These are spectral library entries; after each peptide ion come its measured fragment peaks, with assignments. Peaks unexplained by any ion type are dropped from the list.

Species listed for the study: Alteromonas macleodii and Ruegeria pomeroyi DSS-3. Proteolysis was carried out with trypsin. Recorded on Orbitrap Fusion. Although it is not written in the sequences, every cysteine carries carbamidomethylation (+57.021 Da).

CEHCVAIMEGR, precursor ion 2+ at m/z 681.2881
158.092 6 y1-NH3
175.118 30 y1
232.140 54 y2
262.085 7 a2
298.098 34 internal-HC
331.142 9 internal-CVA
409.124 8 b3-H2O
427.140 44 b3
468.200 8 internal-HCVA
492.223 29 y4
536.753 77 y9^2
587.171 9 b4
605.310 27 y5
672.781 13 p-NH3^2
676.344 87 y6
775.408 71 y7
935.439 100 y8
1072.497 36 y9
Confidence: high

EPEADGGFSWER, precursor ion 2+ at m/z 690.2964
175.119 76 y1
199.107 12 a2
209.092 50 b2-H2O
227.102 10 b2
244.092 43 internal-ADG
287.135 9 y2-NH3
304.161 15 y2
338.134 91 b3-H2O
409.169 12 b4-H2O
490.243 16 y3
577.271 43 y4
724.338 18 y5
781.359 22 y6
838.383 100 y7
953.409 66 y8
1024.447 34 y9
1135.477 9 y10-H2O
1153.492 21 y10
Confidence: high

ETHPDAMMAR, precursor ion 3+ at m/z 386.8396
158.092 14 y1-NH3
175.090 8 internal-AM-CO
175.119 57 y1
187.072 6 internal-DA
203.085 7 internal-AM
203.102 2 a2
211.119 3 internal-TH-CO
213.087 6 b2-H2O
229.131 13 y2-NH3
235.119 3 internal-HP
239.114 7 internal-TH
246.156 51 y2
281.617 2 b5-H2O^2
284.124 6 internal-PDA
350.146 50 b3-H2O
360.169 6 y3-NH3
368.158 6 b3
377.197 100 y3
508.239 16 y4
562.227 68 b5-H2O
579.277 7 y5
580.240 3 b5
623.280 4 a6
633.263 45 b6-H2O
651.273 6 b6
694.302 2 y6
764.306 2 b7-H2O
791.354 6 y7
Confidence: high

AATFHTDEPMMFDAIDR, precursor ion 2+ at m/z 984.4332
175.119 67 y1
187.071 4 internal-DA
226.118 24 b3-H2O
239.113 19 internal-HT
244.129 31 b3
285.134 21 internal-FH
290.145 7 y2
300.154 5 internal-DAI
354.139 5 internal-HTD
368.170 4 internal-TFH-H2O
373.187 8 b4-H2O
386.183 5 internal-TFH
403.230 7 y3
474.268 72 y4
483.183 13 internal-HTDE
500.262 47 a5
528.259 39 b5
589.293 13 y5
629.303 18 b6
736.361 6 y6
744.334 15 b7
780.331 30 y13-H2O^2
789.339 30 y13^2
789.838 36 y13^2 iso1
873.374 23 b8
913.398 7 y15^2
975.433 29 p-H2O^2
975.926 44 p-NH3^2
1095.495 99 y9
1224.538 37 y10
1339.554 46 y11
1440.609 100 y12
1577.671 30 y13
Confidence: high